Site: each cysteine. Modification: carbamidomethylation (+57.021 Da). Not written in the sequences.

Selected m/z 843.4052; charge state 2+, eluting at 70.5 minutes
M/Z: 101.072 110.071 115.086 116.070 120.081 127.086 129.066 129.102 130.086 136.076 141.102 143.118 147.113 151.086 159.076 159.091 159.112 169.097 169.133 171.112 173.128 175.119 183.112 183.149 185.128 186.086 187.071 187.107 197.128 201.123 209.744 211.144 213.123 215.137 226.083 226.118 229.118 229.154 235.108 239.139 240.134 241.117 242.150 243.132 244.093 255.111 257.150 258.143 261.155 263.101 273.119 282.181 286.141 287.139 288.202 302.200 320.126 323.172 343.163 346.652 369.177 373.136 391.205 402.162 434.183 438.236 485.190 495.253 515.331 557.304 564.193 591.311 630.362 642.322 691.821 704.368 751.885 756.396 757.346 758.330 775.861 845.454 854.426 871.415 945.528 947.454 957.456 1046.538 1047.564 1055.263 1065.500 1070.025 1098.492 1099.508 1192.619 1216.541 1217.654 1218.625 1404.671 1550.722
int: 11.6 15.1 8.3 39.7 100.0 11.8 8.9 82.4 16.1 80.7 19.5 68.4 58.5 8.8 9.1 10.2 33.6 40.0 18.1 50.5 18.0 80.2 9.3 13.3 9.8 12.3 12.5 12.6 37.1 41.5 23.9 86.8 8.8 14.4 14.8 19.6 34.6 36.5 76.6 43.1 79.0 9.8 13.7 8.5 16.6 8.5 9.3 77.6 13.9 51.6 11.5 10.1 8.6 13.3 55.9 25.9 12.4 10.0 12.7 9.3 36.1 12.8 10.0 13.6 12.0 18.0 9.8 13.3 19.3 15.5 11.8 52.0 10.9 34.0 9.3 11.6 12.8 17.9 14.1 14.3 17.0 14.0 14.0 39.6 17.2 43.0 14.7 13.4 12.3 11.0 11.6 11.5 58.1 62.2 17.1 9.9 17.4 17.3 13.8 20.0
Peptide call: AVSVNEESLDFSFNK [confident]
Modifications: none | Theoretical neutral mass: 1684.7944 Da | Error: +0.8 ppm | Bonds covered: 8 of 14 | Residues the ladder does not order: A1-V2, V4-E7, S8-L9, S12-F13
Labelled peaks:
120.081 immonium F
129.102 y1-18
240.134 b3-18
258.143 b3
143.118 a2
147.113 y1
171.112 b2
642.322 y5
130.086 y1-17
957.456 y8
757.346 y6
261.155 y2
495.253 y4
373.136 int. NEE

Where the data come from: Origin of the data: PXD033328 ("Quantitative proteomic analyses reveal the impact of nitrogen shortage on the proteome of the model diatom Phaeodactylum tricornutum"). The sample is from Phaeodactylum tricornutum. Recorded for this sample: strain: Pt1 CCMP2561; material: cells; time: 7 days. Protein cleavage by trypsin. Instrument and fragmentation method: Q Exactive HF, HCD.